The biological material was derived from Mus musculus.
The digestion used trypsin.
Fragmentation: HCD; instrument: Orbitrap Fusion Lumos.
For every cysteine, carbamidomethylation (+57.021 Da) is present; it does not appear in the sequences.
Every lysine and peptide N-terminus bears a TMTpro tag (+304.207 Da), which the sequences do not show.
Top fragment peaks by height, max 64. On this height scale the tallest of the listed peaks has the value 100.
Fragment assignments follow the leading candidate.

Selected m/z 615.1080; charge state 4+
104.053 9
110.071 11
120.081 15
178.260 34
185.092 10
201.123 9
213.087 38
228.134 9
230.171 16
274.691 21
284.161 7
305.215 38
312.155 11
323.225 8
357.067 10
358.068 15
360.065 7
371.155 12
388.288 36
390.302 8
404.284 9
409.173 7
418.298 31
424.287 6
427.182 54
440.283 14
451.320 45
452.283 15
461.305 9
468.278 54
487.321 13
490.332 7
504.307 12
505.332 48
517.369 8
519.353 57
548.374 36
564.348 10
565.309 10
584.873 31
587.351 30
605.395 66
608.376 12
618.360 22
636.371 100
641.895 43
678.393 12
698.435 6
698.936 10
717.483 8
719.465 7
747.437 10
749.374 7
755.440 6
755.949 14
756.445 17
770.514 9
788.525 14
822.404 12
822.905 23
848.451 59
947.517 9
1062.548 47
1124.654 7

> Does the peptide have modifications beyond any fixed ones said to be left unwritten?
No, nothing to report.

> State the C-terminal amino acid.
K, that is, lysine.

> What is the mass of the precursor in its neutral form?
In daltons, 2456.403, from (m/z − 1.00728) × 4.

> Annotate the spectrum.
imm. M 104.053 | int PD-CO 185.092 | int PD 213.087 | int LN 228.134 | y2^2 274.691 | tag ion 305.215 | int PDV 312.155 | a1 390.302 | b1 418.298 | int PDVD 427.182 | y1 451.320 | b2-H2O 487.321 | int KG 490.332 | y8^3 504.307 | b2 505.332 | y4^2 519.353 | y2 548.374 | int MK 564.348 | y5^2 584.873 | y3 605.395 | a3 608.376 | b3-H2O 618.360 | b3 636.371 | y6^2 641.895 | int NMK 678.393 | y7^2 698.435 | y7^2 M+1 698.936 | y8-NH3^2 747.437 | y8^2 755.949 | y8^2 M+1 756.445 | b5 848.451 | b6 947.517 | b7 1062.548

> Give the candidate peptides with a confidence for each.
  ISMPDVDLNMKGPK (high, 99%)